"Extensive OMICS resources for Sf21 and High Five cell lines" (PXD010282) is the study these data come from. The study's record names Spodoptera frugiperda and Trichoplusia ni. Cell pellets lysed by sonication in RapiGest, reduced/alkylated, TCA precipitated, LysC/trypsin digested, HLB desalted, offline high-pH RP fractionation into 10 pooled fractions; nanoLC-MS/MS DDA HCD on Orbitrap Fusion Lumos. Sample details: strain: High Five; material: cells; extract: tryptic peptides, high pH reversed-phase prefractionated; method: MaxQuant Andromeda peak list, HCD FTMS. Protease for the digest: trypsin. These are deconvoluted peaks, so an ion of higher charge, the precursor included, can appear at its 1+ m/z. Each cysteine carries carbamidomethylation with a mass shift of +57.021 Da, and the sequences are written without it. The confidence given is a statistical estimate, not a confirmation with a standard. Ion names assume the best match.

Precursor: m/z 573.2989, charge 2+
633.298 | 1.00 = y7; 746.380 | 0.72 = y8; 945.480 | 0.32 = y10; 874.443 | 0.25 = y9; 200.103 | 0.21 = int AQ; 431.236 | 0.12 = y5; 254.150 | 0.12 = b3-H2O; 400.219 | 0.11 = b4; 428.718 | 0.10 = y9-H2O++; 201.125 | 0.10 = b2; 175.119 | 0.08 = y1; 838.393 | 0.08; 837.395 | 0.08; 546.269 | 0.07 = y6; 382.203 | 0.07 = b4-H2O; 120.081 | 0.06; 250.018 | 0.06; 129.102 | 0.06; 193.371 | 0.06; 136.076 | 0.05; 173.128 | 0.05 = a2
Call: LSAQLSDAAGGR
Probability: 99%
Modifications: none
Precursor mass error: -0.4 ppm
Bond coverage: 7 of 11
Source protein: CD109 antigen (LOC113505287, A0A7E5WTV5)
Species: Trichoplusia ni